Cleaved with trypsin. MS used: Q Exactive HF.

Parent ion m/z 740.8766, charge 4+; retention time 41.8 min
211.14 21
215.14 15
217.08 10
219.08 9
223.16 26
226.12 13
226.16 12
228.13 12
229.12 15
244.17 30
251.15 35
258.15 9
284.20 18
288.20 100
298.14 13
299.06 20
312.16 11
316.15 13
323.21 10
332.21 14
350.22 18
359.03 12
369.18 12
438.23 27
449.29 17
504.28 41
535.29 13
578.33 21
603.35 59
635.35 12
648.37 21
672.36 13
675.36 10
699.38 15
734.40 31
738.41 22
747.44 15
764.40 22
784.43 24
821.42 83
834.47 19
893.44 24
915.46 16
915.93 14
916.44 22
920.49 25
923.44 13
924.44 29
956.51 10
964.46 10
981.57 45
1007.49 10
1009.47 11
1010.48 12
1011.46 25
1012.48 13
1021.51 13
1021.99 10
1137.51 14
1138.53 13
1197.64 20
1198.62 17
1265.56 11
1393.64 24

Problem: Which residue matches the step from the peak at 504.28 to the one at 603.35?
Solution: The observed gap, 99.07, agrees with the residue mass of valine (V), 99.07.

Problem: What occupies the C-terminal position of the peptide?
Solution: It is arginine (R).

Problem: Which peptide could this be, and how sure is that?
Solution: HIVVEGEEDEQQPPKDPLVSMVTDLR
Conf.: high

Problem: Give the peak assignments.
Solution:
y2	288.20
y4	504.28
y5	603.35
y6	734.40
y7	821.42
y8	920.49
y14++	784.43
b2	251.15
b3	350.22
b4	449.29
b5	578.33
b6	635.35
b7	764.40
b8	893.44
b10	1137.51
b11	1265.56
b12	1393.64
b16++	915.93
b17++	964.46
b3-H2O	332.21
b18-NH3++	1012.48
a2	223.16
internal PL	211.14
internal TD	217.08
internal SM	219.08
internal QP	226.12
internal PK	226.16
internal VE	229.12
internal VTD-H2O	298.14
internal VTD	316.15
internal PPK	323.21
internal PPKD	438.23
internal PPKDP	535.29
internal PPKDPL	648.37
b16++ iso1	916.44

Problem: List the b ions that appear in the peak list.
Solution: b2, b3, b4, b5, b6, b7, b8, b10, b11, b12, b16 and b17.

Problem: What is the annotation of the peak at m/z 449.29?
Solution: The peak at m/z 449.29 is the ion b4, which here means the first 4 residues (HIVV), charge 1+.

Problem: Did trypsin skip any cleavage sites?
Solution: 1 missed: after K15.

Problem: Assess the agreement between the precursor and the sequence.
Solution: The m/z calculates to 740.8722, so the error is +5.9 ppm.